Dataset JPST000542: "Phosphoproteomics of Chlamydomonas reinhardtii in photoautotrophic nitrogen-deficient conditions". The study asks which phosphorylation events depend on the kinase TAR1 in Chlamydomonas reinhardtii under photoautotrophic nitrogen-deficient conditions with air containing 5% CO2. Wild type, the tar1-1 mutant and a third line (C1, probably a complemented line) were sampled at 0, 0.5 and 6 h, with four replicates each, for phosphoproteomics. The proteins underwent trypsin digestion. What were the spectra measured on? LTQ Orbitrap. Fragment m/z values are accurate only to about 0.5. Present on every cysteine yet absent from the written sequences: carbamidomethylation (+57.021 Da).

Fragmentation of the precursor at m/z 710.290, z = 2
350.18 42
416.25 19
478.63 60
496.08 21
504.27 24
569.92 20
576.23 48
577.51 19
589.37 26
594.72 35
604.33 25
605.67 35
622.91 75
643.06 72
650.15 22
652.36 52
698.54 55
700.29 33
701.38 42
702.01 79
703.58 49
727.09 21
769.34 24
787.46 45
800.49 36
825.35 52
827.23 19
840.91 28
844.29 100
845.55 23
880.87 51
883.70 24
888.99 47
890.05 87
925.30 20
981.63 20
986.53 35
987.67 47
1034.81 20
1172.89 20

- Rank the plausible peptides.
  SAFQAAGSGM[+15.9949]GS[+79.9663]PR
Estimated probability: 0.98
Also possible: none

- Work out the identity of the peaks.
  844.29 is y8, 643.06 is y5, 576.23 is b6, 787.46 is y7, 701.38 is precursor-H2O^2+, 986.53 is y10, 700.29 is y6, 769.34 is y7-H2O, 496.08 is y4, 981.63 is b11, 827.23 is y8-NH3, 416.25 is b4-H2O

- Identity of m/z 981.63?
  m/z 981.63 is identified as b11, representing the first 11 residues (SAFQAAGSGMG), charge 1+.

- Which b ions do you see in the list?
  b6 and b11.